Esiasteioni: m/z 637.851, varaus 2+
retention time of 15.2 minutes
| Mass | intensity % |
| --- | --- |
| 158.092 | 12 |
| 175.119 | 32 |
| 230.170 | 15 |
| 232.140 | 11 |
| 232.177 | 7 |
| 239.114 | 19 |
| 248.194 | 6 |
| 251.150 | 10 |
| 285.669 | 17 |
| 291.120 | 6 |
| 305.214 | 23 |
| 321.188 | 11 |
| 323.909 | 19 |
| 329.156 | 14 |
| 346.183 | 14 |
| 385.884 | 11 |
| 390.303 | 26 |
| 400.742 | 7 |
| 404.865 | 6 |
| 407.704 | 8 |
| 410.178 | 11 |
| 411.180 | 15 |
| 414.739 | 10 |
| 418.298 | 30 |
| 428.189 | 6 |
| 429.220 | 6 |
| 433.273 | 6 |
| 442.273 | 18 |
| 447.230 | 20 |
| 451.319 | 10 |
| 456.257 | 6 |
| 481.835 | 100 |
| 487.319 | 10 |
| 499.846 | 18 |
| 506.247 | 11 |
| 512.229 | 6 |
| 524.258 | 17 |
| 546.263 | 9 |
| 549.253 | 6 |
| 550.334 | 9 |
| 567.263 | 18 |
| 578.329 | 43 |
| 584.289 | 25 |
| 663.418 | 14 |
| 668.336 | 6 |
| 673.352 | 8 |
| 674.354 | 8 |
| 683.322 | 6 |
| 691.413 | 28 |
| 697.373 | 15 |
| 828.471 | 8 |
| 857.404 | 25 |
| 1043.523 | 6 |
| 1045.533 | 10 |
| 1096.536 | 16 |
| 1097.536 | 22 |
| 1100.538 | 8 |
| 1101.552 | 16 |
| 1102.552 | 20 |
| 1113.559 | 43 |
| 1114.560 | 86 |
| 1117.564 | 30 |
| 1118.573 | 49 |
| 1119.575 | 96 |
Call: [TMTpro]-IC[Carbamidomethyl]IHTNGR
Confidence: very strong
Explained intensity: 35%
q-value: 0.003
Observed mass: 1273.687 Da
Ions assigned: 175.119 [y1], 232.140 [y2], 346.183 [y3], 447.230 [y4], 584.289 [y5], 697.373 [y6], 857.404 [y7], 418.298 [b1], 578.329 [b2], 691.413 [b3], 828.471 [b4], 414.739 [b4^2], 158.092 [y1-NH3], 329.156 [y3-NH3], 429.220 [y4-H2O], 567.263 [y5-NH3], 456.257 [b5-H2O^2], 390.303 [a1], 550.334 [a2], 663.418 [a3], 410.178 [internal HTNG], 411.180 [internal C[Carbamidomethyl]IH], 512.229 [internal C[Carbamidomethyl]IHT], 305.214 [whole tag]

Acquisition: Organism: Rattus norvegicus. The sample: material: whole brain. Digestion protease: trypsin. Recorded with HCD fragmentation (instrument: Orbitrap Fusion).